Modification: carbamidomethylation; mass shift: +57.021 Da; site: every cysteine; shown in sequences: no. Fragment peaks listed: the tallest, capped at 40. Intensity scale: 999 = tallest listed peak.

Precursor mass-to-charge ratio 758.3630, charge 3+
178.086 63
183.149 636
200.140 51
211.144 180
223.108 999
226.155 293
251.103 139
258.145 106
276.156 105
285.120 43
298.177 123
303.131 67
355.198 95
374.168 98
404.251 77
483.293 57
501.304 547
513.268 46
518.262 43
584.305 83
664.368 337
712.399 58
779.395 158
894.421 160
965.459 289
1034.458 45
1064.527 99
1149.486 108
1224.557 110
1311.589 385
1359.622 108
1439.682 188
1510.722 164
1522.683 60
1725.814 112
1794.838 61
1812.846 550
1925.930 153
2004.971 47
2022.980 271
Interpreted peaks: y2 = 276.156, y3 = 404.251, y4 = 501.304, y5 = 664.368, y6 = 779.395, y7 = 894.421, y8 = 965.459, y9 = 1064.527, y10 = 1224.557, y11 = 1311.589, y12 = 1439.682, y13 = 1510.722, y15 = 1725.814, y16 = 1812.846, y17 = 1925.930, y18 = 2022.980, b2 = 251.103, y2-H2O = 258.145, y4-H2O = 483.293, y16-H2O = 1794.838, y18-H2O = 2004.971, a2 = 223.108, internal PI-CO = 183.149, internal AK = 200.140, internal PI = 211.144, internal PK = 226.155, internal SSQ-H2O = 285.120, internal PIS = 298.177, internal SSQ = 303.131, internal PKE = 355.198, internal SSQA = 374.168, internal PISSQ = 513.268, internal YPKE = 518.262, internal PISSQA = 584.305
Sequence: SYPISSQAKSCVADDYPKEK
Assignment confidence: 99%
Alternative assignments: none
PTMs: only the fixed ones
Chemical formula: C98H153N25O35S
Theoretical neutral mass: 2272.0682 Da
Precursor error: -0.4 ppm
Share of listed intensity explained: 94%
Bonds covered: 16 of 19
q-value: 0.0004
Organism: Caenorhabditis elegans
Measured neutral mass: 2272.067 Da
Order not fixed by the main ion series: S1-Y2, S6-Q7, E19-K20

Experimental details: Sample species: Caenorhabditis elegans. Recorded for this sample: strain: syp-4::ha(ie29); gfp::cosa-1(meIs8); genotype: HA-tagged SYP-4, GFP-tagged COSA-1; material: meiotic nuclei from germline; time: young adult (48 hours after L1); medium: peptone-enriched nematode growth medium with E. coli OP50; treatment: bait: anti-HA antibody (SYP-4::HA); extract: anti-HA immunoprecipitation, in-gel digestion. Digestion enzyme: chymotrypsin.